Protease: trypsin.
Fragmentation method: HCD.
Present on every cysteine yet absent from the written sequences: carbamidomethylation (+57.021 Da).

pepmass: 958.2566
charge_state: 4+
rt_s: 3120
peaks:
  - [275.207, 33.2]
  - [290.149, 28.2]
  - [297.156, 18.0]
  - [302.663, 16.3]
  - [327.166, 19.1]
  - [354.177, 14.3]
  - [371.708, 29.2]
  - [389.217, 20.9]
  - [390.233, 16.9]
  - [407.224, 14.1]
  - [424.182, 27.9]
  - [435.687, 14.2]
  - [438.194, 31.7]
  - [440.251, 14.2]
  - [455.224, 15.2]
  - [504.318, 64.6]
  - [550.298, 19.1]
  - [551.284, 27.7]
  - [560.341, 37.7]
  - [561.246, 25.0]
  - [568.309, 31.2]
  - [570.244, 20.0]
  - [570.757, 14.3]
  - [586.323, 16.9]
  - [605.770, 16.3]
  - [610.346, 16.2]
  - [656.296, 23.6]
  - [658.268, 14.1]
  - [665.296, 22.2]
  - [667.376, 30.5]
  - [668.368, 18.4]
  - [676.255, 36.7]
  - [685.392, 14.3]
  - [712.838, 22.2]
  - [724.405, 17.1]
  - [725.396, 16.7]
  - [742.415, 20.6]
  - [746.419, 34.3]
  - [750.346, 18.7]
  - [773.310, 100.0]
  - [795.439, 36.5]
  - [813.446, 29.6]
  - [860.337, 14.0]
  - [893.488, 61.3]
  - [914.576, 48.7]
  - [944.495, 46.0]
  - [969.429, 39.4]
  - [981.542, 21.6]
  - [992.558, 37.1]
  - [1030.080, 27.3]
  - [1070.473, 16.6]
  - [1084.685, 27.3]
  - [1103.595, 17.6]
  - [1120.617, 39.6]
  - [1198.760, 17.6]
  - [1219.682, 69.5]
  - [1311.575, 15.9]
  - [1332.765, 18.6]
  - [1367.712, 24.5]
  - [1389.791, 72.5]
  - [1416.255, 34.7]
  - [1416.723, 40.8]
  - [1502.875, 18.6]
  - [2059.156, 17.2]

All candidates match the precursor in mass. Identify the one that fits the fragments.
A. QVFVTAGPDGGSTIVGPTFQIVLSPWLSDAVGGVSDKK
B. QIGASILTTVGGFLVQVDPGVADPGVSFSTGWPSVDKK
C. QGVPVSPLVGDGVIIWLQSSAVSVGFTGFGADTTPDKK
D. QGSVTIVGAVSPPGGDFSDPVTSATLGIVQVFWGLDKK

QGSVTIVGAVSPPGGDFSDPVTSATLGIVQVFWGLDKK, choice D. Tally of matched b and y ions: 2 for A, 2 for B, 3 for C and 22 for D.

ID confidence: high
Peaks accounted for:
ion	m/z
y(2)	275.21
y(3)	390.23
y(5)	560.34
y(6)	746.42
y(7)	893.49
y(8)	992.56
y(9)	1120.62
y(10)	1219.68
y(10)^2+	610.35
y(11)	1332.77
y(12)	1389.79
y(13)	1502.88
y(19)	2059.16
y(19)^2+	1030.08
y(20)^3+	725.40
y(26)^2+	1367.71
y(27)^2+	1416.26
y(27)^3+	944.50
b(6)	586.32
b(7)	685.39
b(8)	742.42
b(9)	813.45
y(9)-NH3	1103.60
b(4)-H2O	354.18
b(5)-H2O	455.22
b(6)-H2O	568.31
b(7)-H2O	667.38
b(7)-NH3	668.37
b(8)-H2O	724.41
b(9)-H2O	795.44
int(PPGGD)	424.18